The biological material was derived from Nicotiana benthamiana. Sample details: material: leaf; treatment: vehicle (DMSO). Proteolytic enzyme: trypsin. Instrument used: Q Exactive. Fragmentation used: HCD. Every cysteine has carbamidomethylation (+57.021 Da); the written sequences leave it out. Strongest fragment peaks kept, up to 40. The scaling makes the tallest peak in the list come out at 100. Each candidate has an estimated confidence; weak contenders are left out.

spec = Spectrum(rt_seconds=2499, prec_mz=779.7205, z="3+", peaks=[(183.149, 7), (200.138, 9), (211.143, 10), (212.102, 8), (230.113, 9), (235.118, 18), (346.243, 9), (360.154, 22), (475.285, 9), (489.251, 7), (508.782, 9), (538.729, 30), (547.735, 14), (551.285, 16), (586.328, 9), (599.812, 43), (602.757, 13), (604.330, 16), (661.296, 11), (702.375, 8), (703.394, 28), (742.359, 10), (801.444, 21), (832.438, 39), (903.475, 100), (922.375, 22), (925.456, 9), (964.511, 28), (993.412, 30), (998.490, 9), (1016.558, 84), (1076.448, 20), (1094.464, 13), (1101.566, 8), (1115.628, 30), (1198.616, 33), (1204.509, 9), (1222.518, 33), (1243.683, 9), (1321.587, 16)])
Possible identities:
#1 LPMFGCTDATQVLAEVEEAKK - probable
Mods: only the fixed ones | Chemical formula: C101H165N25O34S2 | Error: +0.2 ppm | Share of listed intensity explained: 65% | Bond coverage: 14 of 20 | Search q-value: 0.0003 | Precursor neutral mass: 2336.140 Da
Annotated peaks: y8 at 903.475, y9 at 1016.558, y7 at 832.438, b11 at 1222.518, y10 at 1115.628, b9 at 993.412, y6 at 703.394, b8 at 922.375, b10-H2O at 1076.448, b12 at 1321.587, y5 at 604.330, b10 at 1094.464, b2 at 211.143, y18 2+ at 998.490, y3 at 346.243, y9 2+ at 508.782, y11 at 1243.683, y4 at 475.285, int(AK) at 200.138, int(TQ) at 230.113, b11-H2O at 1204.509, int(TQ-H2O) at 212.102, a2 at 183.149, b4 at 489.251